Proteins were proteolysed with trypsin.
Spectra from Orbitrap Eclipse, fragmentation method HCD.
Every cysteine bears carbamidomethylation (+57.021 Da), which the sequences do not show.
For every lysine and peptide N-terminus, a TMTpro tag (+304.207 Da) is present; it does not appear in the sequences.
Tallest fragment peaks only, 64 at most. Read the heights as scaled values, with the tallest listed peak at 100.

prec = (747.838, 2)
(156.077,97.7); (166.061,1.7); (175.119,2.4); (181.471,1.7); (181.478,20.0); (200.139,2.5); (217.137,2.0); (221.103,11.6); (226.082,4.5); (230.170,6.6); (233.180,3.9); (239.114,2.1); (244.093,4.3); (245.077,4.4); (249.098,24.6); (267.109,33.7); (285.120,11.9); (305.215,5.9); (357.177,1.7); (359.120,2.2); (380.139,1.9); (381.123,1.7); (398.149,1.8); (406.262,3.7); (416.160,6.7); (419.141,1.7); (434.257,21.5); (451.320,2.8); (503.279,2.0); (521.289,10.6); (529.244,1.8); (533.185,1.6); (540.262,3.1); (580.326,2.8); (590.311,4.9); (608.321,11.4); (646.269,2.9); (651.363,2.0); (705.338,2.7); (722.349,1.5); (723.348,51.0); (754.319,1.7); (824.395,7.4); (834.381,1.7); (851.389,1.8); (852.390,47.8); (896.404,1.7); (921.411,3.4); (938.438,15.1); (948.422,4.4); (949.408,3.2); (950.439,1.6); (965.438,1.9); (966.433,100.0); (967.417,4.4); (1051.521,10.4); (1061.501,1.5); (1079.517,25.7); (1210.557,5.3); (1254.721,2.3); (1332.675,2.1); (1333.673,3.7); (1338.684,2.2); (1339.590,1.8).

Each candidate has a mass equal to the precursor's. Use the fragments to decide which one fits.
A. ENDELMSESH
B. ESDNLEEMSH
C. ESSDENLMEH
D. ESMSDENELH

ESSDENLMEH, option C. Matched b and y ions stand at 3 for A, 4 for B, 13 for C and 4 for D.

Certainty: confident, 99%
What each peak is:
156.077,y1
285.120,y2
416.160,y3
529.244,y4
434.257,b1
521.289,b2
608.321,b3
723.348,b4
852.390,b5
966.433,b6
1079.517,b7
1210.557,b8
1339.590,b9
267.109,y2-H2O
398.149,y3-H2O
754.319,y6-H2O
503.279,b2-H2O
590.311,b3-H2O
705.338,b4-H2O
834.381,b5-H2O
948.422,b6-H2O
949.408,b6-NH3
1061.501,b7-H2O
406.262,a1
580.326,a3
824.395,a5
938.438,a6
1051.521,a7
226.082,internal EN-H2O
244.093,internal EN
245.077,internal DE
357.177,internal ENL
359.120,internal DEN
419.141,internal SSDE
305.215,intact tag